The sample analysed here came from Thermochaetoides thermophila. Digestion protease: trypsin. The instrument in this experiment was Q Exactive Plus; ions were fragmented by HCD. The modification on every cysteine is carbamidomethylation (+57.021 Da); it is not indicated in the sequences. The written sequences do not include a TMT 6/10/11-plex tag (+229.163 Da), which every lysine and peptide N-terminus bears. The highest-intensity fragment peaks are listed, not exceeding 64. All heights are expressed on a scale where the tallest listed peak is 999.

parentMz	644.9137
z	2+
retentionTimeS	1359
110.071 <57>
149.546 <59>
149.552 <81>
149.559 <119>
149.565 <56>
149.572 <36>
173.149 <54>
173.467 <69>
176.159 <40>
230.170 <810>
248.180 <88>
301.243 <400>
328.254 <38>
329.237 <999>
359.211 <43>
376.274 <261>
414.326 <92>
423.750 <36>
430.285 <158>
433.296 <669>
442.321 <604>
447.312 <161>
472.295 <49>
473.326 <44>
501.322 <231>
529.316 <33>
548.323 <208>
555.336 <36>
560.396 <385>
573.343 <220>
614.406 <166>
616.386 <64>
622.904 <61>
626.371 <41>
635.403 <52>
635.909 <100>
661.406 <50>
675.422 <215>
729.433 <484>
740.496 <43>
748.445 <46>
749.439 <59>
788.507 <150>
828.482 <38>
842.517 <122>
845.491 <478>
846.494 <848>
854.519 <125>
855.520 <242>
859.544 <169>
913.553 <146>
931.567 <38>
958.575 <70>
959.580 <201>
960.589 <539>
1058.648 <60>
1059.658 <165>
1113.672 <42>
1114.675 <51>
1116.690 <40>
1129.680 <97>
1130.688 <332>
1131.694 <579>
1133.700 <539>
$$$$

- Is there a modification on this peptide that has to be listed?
  No, nothing to report.

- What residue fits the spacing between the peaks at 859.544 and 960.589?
  A gap of 101.045 fits threonine (T), residue mass 101.048.

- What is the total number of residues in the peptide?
  Length: 8 residues.

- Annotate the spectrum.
  376.274 is y1 +K, 447.312 is y2 +A, 560.396 is y3 +L, 675.422 is y4 +D, 788.507 is y5 +I, 859.544 is y6 +A, 960.589 is y7 +T, 329.237 is b1 +V, 430.285 is b2 +T, 501.322 is b3 +A, 614.406 is b4 +I, 729.433 is b5 +D, 842.517 is b6 +L, 913.553 is b7 +A, 301.243 is a1, 473.326 is a3, 635.909 is parent-H2O++, 230.170 is tag ion

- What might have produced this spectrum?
  VTAIDLAK (99%)